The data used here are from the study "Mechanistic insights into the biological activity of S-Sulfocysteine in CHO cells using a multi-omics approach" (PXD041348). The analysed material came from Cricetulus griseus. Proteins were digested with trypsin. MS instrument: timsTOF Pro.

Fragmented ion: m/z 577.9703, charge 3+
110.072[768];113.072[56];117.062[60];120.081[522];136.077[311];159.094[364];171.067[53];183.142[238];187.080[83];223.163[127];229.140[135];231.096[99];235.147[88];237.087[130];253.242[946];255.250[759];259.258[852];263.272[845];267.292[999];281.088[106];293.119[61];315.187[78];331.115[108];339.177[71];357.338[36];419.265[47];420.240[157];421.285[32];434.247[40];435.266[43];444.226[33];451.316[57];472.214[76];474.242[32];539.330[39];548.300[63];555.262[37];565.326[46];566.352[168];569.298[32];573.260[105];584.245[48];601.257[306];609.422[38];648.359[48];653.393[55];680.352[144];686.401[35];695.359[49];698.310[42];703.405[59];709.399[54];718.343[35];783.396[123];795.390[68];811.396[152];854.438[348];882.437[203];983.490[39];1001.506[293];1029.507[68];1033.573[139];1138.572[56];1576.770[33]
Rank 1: [Acetyl]-SADREPLAFHDK[TMTpro] (prob. 0.99)
Monoisotopic mass: 1730.8912 Da; Mass error: -1.3 ppm; Intensity explained: 29%; Backbone bonds with an ion: 8 of 11; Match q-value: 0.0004; Protein: CCAAT/enhancer-binding protein zeta (Cebpz, G3HX93); Residues: 2-13; Taxon: Cricetulus griseus; Observed mass: 1730.889 Da; Order not shown by the fragments: S1-R4
Matched peaks: y1 451.32, y2 566.35, y3 703.41, b4 472.21, b5 601.26, b6 698.31, b7 811.40, b8 882.44, b9 1029.51, a5 573.26, a7 783.40, a8 854.44, a9 1001.51, Imm-H 110.07, Imm-F 120.08